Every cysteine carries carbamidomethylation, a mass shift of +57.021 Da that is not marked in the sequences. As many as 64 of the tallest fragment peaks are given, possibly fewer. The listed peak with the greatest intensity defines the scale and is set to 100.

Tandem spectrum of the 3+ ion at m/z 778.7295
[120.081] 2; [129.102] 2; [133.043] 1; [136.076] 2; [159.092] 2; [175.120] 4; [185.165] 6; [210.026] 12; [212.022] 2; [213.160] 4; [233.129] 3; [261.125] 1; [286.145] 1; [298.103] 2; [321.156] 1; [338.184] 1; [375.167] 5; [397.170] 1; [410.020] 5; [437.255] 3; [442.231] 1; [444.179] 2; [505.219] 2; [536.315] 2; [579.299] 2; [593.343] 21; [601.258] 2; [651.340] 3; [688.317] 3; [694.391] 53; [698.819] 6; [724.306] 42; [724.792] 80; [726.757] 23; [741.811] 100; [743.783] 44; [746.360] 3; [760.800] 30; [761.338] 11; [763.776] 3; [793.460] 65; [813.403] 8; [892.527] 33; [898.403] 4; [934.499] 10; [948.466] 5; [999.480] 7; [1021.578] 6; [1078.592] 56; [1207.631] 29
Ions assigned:
136.076 → Imm-Y
159.092 → Imm-W
175.120 → y(1)
185.165 → a(2)
213.160 → b(2)
321.156 → y(2)-NH3
338.184 → y(2)
437.255 → y(3)
442.231 → b(4)
536.315 → y(4)
593.343 → y(5)
694.391 → y(6)
793.460 → y(7)
892.527 → y(8)
1021.578 → y(9)
1078.592 → y(10)
1207.631 → y(11)
Peptide call: LVNDKGGEWQEGEVVTGVVYR [confident, 99%]
Formula: C103H160N28O34; Monoisotopic mass: 2333.1652 Da; Matched intensity: 40%; Bonds covered: 13 of 20; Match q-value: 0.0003; Measured neutral mass: 2333.167 Da

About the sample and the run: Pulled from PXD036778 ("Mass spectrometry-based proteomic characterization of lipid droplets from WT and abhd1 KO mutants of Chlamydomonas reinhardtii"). The biological material was derived from Chlamydomonas reinhardtii. The sample was digested using trypsin. Mass spectrometer: Q Exactive HF.